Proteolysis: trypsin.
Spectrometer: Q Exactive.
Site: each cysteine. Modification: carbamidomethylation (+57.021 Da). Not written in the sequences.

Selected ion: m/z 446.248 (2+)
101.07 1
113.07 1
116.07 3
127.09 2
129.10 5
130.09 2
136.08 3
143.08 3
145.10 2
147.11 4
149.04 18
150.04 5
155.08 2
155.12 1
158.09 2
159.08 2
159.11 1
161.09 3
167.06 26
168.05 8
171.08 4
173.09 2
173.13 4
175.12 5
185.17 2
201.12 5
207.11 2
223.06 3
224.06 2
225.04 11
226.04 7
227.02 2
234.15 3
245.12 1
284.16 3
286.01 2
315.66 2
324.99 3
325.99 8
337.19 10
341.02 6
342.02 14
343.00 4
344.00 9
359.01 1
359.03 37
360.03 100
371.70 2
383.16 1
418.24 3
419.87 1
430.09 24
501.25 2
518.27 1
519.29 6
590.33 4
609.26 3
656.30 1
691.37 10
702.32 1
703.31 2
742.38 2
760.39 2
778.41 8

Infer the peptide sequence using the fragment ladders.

The uncharged mass of the precursor at m/z 446.248 (2+) is 890.481 Da.

In the y series, reading runs from the C-terminus and begins at water plus a proton (19.018):
y1 175.12: +156.10 = R
y 418.24: +243.12 = a mass that would fit D + K, or G + W, or R + S
y 519.29: +101.05 = T
y 590.33: +71.04 = A
y 691.37: +101.04 = T
y 778.41: +87.04 = S
Last y ion to MH+: 113.08 = L/I

The steps fix LSTAT<243.12>R, where a mass stands for residues that they leave open. L = Leu or Ile.

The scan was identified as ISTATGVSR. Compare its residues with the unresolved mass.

243.12 Da is GVS, whose residues add up to 243.122.
The peptide's calculated mass is 890.482 Da.

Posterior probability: 0.99
Explained peaks: [(158.09, "y1-NH3"), (173.13, "a2"), (175.12, "y1"), (201.12, "b2"), (245.12, "y2-NH3"), (284.16, "b3-H2O"), (337.19, "y7-H2O++"), (418.24, "y4"), (519.29, "y5"), (590.33, "y6"), (691.37, "y7"), (760.39, "y8-H2O"), (778.41, "y8")]